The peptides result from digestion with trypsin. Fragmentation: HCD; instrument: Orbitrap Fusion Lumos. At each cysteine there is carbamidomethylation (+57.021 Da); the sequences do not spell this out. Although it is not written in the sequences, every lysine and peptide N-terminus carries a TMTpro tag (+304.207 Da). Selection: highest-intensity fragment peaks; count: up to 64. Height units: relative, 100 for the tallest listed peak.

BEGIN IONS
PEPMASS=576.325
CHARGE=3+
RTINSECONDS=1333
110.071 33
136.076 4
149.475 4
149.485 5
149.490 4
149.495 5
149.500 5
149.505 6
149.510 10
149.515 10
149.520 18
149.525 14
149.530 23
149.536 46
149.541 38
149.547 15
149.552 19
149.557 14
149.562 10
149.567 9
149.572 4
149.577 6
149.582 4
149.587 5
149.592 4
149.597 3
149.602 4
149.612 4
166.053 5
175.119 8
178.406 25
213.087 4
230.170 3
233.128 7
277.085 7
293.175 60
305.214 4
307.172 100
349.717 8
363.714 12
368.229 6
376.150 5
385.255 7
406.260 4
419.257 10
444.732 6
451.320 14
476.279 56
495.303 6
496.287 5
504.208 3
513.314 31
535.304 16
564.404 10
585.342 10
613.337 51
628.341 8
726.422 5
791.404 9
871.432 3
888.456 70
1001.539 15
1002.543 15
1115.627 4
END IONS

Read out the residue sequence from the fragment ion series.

The precursor m/z of 576.325 at charge 3+ translates to a neutral mass of 1725.953 Da.

y-ion ladder, read starting at the C-terminus, from H2O plus a proton (19.018):
y1 175.119: +156.101 = R
y3 385.255: +210.136 = a gap consistent with L/I + P
y4 513.314: +128.059 = Q
y5 628.341: +115.027 = D
y6 791.404: +163.063 = Y
y7 888.456: +97.052 = P
y8 1001.539: +113.083 = L/I
Delta (MH+ - last y): 725.42 = an open gap

From the N-terminus, the b series, with one proton (1.007) as its origin:
b ion 419.257: +418.250 = tentatively N, or G + G, after taking off the terminal +304.21
b ion 476.279: +57.022 = G
b ion 613.337: +137.058 = H
b ion 726.422: +113.085 = L/I

Combined: <418.250>GHLLPYDQ<210.136>R. These steps give only the mass of each gap. Leu and Ile weigh the same, so both are written L.

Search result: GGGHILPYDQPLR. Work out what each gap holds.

[TMTpro]-GG accounts for the 418.250 gap (calc. 418.250).
PL accounts for the 210.136 gap (calc. 210.137).
Its calculated mass is 1725.949 Da, and the precursor gives 1725.953.

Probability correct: 99%
Peaks accounted for: 175.119 = y1, 385.255 = y3, 513.314 = y4, 628.341 = y5, 791.404 = y6, 888.456 = y7, 444.732 = y7²⁺, 1001.539 = y8, 419.257 = b2, 476.279 = b3, 613.337 = b4, 307.172 = b4²⁺, 726.422 = b5, 363.714 = b5²⁺, 368.229 = y3-NH3, 495.303 = y4-H2O, 496.287 = y4-NH3, 871.432 = y7-NH3, 585.342 = a4, 376.150 = internal-PYD, 504.208 = internal-PYDQ, 110.071 = immonium H, 136.076 = immonium Y, 305.214 = intact tag, 1002.543 = y8 13C